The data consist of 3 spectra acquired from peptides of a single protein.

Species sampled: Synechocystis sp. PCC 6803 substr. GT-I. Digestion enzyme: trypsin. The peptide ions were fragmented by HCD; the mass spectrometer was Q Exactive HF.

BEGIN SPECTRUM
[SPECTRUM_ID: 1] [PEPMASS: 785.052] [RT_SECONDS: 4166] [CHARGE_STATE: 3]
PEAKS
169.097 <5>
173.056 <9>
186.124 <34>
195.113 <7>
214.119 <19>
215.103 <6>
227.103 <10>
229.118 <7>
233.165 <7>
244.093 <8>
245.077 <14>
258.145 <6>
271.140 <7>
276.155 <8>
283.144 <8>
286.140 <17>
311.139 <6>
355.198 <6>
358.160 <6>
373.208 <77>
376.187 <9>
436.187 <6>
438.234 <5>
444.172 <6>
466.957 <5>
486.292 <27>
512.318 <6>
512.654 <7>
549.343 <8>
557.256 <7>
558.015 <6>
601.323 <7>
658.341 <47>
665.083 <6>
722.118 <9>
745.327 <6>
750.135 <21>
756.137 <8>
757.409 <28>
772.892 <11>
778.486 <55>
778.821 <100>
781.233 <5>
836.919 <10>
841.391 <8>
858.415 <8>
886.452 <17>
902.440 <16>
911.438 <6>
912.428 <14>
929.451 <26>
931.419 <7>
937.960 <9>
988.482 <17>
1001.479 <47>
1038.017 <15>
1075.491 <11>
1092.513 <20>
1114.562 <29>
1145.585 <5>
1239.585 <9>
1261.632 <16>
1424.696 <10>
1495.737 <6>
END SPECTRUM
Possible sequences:
  NVGAGMTGGLAYFLDEVGDLPEK, 99%
Peak assignments:
  276.155 y2
  373.208 y3
  486.292 y4
  601.323 y5
  658.341 y6
  757.409 y7
  886.452 y8
  1001.479 y9
  1114.562 y10
  1261.632 y11
  1424.696 y12
  1495.737 y13
  214.119 b2
  271.140 b3
  745.327 b9
  858.415 b10
  929.451 b11
  1092.513 b12
  1239.585 b13
  258.145 y2-H2O
  355.198 y3-H2O
  841.391 b10-NH3
  911.438 b11-H2O
  912.428 b11-NH3
  1075.491 b12-NH3
  186.124 a2
  173.056 int GD
  227.103 int PE
  229.118 int LD
  245.077 int DE
  283.144 int YF-CO
  286.140 int EVG
  311.139 int YF
  358.160 int LDE
  376.187 int FLD

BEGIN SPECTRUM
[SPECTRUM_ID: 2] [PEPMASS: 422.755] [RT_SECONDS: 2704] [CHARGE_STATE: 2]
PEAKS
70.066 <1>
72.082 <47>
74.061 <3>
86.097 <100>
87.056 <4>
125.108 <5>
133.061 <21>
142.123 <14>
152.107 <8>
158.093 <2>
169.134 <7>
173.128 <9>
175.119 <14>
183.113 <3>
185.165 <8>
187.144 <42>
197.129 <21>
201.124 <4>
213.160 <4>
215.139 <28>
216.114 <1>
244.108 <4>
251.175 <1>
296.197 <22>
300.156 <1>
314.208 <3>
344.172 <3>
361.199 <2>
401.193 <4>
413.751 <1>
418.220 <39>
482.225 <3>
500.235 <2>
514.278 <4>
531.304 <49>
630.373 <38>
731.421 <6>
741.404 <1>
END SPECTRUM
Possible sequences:
  LTVLGWR, 99%
Peak assignments:
  175.119 y1
  361.199 y2
  418.220 y3
  531.304 y4
  630.373 y5
  731.421 y6
  215.139 b2
  314.208 b3
  158.093 y1-NH3
  344.172 y2-NH3
  401.193 y3-NH3
  514.278 y4-NH3
  197.129 b2-H2O
  296.197 b3-H2O
  187.144 a2
  413.751 p-H2O++
  173.128 int TV-CO
  183.113 int TV-H2O
  185.165 int VL-CO
  201.124 int TV
  213.160 int VL
  216.114 int GW-CO
  244.108 int GW
  72.082 immonium V
  74.061 immonium T
  86.097 immonium L/I

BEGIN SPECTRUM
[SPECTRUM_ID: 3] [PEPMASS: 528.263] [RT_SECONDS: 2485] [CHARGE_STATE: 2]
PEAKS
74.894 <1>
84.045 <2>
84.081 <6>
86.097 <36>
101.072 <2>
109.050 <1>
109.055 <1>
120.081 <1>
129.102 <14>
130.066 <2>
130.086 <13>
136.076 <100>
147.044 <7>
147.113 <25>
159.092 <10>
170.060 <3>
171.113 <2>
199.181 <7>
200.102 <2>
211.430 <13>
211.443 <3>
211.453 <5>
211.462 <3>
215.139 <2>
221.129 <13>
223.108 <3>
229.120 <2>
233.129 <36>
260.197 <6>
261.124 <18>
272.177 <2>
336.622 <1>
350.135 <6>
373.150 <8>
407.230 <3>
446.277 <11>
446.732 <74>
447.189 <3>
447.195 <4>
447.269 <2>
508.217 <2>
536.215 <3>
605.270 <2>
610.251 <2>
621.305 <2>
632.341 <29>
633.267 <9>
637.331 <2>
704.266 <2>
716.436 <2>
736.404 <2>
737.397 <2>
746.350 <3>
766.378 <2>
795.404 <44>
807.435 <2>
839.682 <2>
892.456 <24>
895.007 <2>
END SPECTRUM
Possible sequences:
  YPYGEWIK, 99%
Peak assignments:
  147.113 y1
  260.197 y2
  446.277 y3
  632.341 y5
  795.404 y6
  892.456 y7
  446.732 y7++
  261.124 b2
  610.251 b5
  129.102 y1-H2O
  130.086 y1-NH3
  233.129 a2
  350.135 int YGE
  373.150 int GEW
  447.189 int PYGE
  536.215 int YGEW
  633.267 int PYGEW
  746.350 int PYGEWI
  84.045 immonium E-H2O
  84.081 immonium K-NH3
  86.097 immonium L/I
  136.076 immonium Y
  159.092 immonium W

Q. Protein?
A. Ferredoxin-dependent glutamate synthase 2 (gltS, P55038).